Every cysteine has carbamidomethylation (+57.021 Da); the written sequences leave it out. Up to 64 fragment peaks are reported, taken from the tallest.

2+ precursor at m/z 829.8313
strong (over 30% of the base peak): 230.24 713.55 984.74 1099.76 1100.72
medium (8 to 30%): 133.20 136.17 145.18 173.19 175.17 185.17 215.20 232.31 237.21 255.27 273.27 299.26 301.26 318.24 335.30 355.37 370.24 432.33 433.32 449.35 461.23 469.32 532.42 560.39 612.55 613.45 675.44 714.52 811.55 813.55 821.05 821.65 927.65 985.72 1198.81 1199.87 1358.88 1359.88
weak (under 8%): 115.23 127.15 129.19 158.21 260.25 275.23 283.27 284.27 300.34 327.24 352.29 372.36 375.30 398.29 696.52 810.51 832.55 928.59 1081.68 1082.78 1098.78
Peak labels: 175.17 = y1; 335.30 = y2; 449.35 = y3; 612.55 = y4; 713.55 = y5; 927.65 = y7; 984.74 = y8; 1099.76 = y9; 1198.81 = y10; 1358.88 = y11; 173.19 = b2; 230.24 = b3; 301.26 = b4; 461.23 = b5; 560.39 = b6; 675.44 = b7; 158.21 = y1-NH3; 318.24 = y2-NH3; 432.33 = y3-NH3; 696.52 = y5-NH3; 810.51 = y6-H2O; 811.55 = y6-NH3; 1081.68 = y9-H2O; 1082.78 = y9-NH3; 283.27 = b4-H2O; 813.55 = b9-H2O; 145.18 = a2; 273.27 = a4; 532.42 = a6; 821.05 = precursor-H2O²⁺; 136.17 = Imm-Y; 985.72 = y8 isotope; 1100.72 = y9 isotope; 1199.87 = y10 isotope; 1359.88 = y11 isotope
Putative IDs: {"N[+0.9840]GGACVDGVN[+0.9840]TYNCR": "90%"}
Error: +1.2 ppm | Explained intensity: 72% | Backbone bonds with an ion: 12 of 14 | Measured neutral mass: 1657.648 Da | Order taken from the database: N1-G2, V9-N10

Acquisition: Species in the dataset: Homo sapiens and Mus musculus. Digested with trypsin. Mass spectrometer Orbitrap Fusion, fragmentation HCD. The fragment scans are low resolution (about ±0.5 m/z).